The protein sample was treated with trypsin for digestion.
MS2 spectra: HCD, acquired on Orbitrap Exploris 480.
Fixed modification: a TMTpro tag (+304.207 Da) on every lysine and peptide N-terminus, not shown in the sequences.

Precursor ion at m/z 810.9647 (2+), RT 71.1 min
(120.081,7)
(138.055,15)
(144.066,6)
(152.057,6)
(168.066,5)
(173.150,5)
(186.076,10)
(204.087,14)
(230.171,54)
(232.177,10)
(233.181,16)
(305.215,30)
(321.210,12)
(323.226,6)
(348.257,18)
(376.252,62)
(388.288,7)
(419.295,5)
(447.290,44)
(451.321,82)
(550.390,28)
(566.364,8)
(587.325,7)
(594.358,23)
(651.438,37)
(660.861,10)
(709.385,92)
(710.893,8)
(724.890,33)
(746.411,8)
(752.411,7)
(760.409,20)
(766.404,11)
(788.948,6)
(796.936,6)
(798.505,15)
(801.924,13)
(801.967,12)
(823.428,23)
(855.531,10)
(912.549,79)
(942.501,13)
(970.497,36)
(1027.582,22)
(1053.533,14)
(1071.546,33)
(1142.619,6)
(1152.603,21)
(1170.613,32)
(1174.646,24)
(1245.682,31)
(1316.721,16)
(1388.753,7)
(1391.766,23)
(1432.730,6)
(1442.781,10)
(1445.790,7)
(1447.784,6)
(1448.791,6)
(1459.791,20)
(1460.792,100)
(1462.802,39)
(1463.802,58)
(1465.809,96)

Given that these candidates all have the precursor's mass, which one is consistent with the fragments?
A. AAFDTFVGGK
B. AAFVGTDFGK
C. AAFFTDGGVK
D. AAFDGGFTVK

Option D: AAFDGGFTVK. Matched b and y ions: 10 for A, 8 for B, 10 for C and 18 for D.

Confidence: firm, 99%
Fragment ions: 120.081: Imm-F; 305.215: intact tag; 348.257: a1; 376.252: b1; 419.295: a2; 447.290: b2; 451.321: y1; 550.390: y2; 566.364: a3; 594.358: b3; 651.438: y3; 709.385: b4; 766.404: b5; 798.505: y4; 801.967: precursor-H2O++; 823.428: b6; 855.531: y5; 912.549: y6; 942.501: a7; 970.497: b7; 1027.582: y7; 1053.533: b8-H2O; 1071.546: b8; 1142.619: a9; 1152.603: b9-H2O; 1170.613: b9; 1174.646: y8; 1245.682: y9